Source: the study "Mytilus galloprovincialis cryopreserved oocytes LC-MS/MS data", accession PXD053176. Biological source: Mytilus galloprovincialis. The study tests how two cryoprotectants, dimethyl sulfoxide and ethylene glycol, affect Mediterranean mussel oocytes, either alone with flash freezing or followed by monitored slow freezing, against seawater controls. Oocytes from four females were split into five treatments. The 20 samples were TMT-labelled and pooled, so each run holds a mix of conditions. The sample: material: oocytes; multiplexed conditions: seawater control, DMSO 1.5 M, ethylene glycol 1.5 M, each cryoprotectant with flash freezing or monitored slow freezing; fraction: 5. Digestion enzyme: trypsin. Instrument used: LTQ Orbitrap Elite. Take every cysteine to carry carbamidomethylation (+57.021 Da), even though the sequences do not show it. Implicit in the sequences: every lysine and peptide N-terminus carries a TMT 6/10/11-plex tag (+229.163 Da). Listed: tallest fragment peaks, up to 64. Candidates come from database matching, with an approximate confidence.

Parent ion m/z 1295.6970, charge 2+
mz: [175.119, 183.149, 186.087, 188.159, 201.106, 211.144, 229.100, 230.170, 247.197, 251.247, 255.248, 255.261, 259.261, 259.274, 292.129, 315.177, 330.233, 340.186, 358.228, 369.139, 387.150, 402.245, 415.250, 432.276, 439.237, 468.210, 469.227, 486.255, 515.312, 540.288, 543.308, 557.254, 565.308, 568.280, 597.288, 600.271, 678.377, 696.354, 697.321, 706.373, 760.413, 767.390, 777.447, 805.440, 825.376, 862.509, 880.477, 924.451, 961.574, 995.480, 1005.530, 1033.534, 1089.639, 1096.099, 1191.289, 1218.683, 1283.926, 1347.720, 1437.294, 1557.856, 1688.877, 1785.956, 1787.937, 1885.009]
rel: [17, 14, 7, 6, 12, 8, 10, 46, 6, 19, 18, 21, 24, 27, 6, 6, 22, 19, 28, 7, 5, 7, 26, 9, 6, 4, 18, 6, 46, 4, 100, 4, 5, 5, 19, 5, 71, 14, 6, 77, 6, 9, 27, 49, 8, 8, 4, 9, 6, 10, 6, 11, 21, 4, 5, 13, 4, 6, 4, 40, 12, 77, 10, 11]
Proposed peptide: QGQYVPMPIEEQVAIIYAGVR (confidence 0.99)
PTMs: only the fixed ones
Intensity explained: 78%
Cleavages seen: 14 of 20
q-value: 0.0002
Protein's organism: Mytilus galloprovincialis
Identified fragments:
175.119: y1+
183.149: PI-CO internal
186.087: GQ internal
201.106: PM-CO internal
211.144: PI internal
229.100: PM internal
230.170: cleaved tag
292.129: QY internal
330.233: a1+
340.186: PIE internal
358.228: b1+
369.139: EEQ-H2O internal
387.150: EEQ internal
402.245: y4+
415.250: b2+
439.237: PMPI internal
469.227: PIEE internal
515.312: a3+
543.308: b3+
565.308: y5+
568.280: PMPIE internal
597.288: PIEEQ internal
678.377: a4+
696.354: PIEEQV internal
697.321: PMPIEE internal
706.373: b4+
777.447: a5+
805.440: b5+
862.509: y8+
961.574: y9+
1033.534: b7+
1089.639: y10+
1218.683: y11+
1347.720: y12+
1557.856: y14+
1785.956: y16+
1885.009: y17+